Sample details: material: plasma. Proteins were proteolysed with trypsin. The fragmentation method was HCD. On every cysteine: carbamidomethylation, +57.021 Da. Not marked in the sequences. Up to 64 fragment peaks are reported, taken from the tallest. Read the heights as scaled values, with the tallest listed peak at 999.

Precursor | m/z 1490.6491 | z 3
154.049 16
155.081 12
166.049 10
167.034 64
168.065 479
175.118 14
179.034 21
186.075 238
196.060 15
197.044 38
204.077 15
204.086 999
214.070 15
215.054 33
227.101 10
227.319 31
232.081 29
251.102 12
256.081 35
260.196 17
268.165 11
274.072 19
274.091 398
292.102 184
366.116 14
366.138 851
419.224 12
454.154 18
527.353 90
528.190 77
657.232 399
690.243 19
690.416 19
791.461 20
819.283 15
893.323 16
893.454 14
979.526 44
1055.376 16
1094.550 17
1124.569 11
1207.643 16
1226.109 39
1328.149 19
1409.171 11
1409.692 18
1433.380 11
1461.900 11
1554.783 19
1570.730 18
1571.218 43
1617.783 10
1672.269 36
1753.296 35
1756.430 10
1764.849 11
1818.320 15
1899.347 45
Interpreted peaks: y2 260.196; y5 527.353; y6 690.416; y7 791.461; y9 979.526; y10 1094.550; y11 1207.643; y14 1554.783; HexNAc-2H2O oxonium 168.065; HexNAc-H2O oxonium 186.075; HexNAc oxonium 204.086; NeuAc-H2O oxonium 274.091; NeuAc oxonium 292.102; HexHexNAc oxonium 366.138; Hex2HexNAc oxonium 528.190; HexHexNAcNeuAc oxonium 657.232; Y0++ 1124.569; Y1++ 1226.109; Y5++ 1570.730; internal PG 155.081; internal PGI 268.165
Best hit: AFITNFSM(+15.99)IIDGMTYPGIIK carrying about 2222 Da of N-glycan of unsettled composition
Probability correct: 0.90
Competing matches: n/a
Precursor neutral mass: 4468.925 Da